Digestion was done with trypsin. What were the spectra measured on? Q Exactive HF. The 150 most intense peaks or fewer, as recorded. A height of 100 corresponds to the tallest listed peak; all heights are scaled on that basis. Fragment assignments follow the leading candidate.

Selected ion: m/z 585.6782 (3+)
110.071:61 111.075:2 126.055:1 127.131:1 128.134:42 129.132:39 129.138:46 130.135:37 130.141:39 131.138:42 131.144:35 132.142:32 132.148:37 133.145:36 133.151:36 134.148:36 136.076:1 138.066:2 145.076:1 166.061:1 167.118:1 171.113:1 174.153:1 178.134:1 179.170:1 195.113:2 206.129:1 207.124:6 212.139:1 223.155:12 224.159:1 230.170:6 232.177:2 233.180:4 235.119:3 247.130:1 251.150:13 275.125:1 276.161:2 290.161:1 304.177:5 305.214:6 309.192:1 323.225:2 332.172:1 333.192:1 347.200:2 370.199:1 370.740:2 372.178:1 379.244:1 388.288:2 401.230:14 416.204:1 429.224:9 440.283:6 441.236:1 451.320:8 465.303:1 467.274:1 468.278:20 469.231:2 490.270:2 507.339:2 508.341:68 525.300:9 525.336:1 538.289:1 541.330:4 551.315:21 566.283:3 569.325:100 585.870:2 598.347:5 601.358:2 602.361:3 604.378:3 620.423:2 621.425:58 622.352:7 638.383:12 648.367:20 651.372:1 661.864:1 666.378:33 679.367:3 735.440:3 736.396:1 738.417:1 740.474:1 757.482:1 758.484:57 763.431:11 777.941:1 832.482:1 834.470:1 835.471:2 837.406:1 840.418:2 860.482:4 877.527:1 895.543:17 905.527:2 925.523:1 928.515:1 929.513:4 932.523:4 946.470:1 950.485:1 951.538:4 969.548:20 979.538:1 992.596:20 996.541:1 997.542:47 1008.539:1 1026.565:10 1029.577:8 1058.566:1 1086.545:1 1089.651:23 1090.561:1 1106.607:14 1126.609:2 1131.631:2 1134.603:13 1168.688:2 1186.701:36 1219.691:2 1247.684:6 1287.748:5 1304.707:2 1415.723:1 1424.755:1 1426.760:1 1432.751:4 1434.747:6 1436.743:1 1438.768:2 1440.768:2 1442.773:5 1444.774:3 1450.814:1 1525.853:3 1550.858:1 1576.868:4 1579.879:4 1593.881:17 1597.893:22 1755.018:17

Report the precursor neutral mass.
With 1.00728 as the proton mass, (m/z − 1.00728) × 3 = 1754.013 Da.

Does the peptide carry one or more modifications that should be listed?
Yes, modified as follows: a TMTpro tag on the N-terminus and a TMTpro tag on K10.

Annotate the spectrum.
569.325 b2+, 508.341 y2+, 110.071 imm(H), 621.425 y3+, 758.484 y4+, 997.542 b6+, 129.138 reporter ion, 128.134 reporter ion, 131.138 reporter ion, 130.141 reporter ion, 129.132 reporter ion, 130.135 reporter ion, 132.148 reporter ion, 133.151 reporter ion, 133.145 reporter ion, 1186.701 y8+, 134.148 reporter ion, 131.144 reporter ion, 666.378 b3+, 132.142 reporter ion, 1089.651 y7+, 551.315 b2-H2O+, 648.367 b3-H2O+, 992.596 y6+, 969.548 a6+, 468.278 b1+, 895.543 y5+, 1755.018 precursor+, 1106.607 a7+, 1134.603 b7+, 251.150 int(HL), 638.383 a3+, 223.155 int(HL-CO), 763.431 b4+, 429.224 int(PPPH), 451.320 y1+, 207.124 int(PH-CO), 305.214 tag ion, 440.283 a1+, 1247.684 b8+, 1287.748 y9+, 541.330 a2+, 860.482 b5+, 235.119 int(PH), 566.283 int(PPPHH), 679.367 int(PPPHHL), 735.440 a4+, 490.270 b6-H2O++, 1219.691 a8+, 111.075 imm(H) isotope, 195.113 int(PP), 469.231 int(PPHH), 1304.707 b9+, 275.125 int(HH), 332.172 int(PPH), 372.178 int(PHH), 224.159 int(HL-CO) isotope, 136.076 imm(Y), 247.130 int(HH-CO), 167.118 int(PP-CO), 127.131 reporter ion, 979.538 b6-H2O+, 740.474 y4-H2O+, 171.113 int(LG)

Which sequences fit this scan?
#1 [TMTpro]-YTPPPHHLGK[TMTpro] [secure]

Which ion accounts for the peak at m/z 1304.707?
m/z 1304.707 represents b9+, namely the first 9 residues (YTPPPHHLG), charge 1+.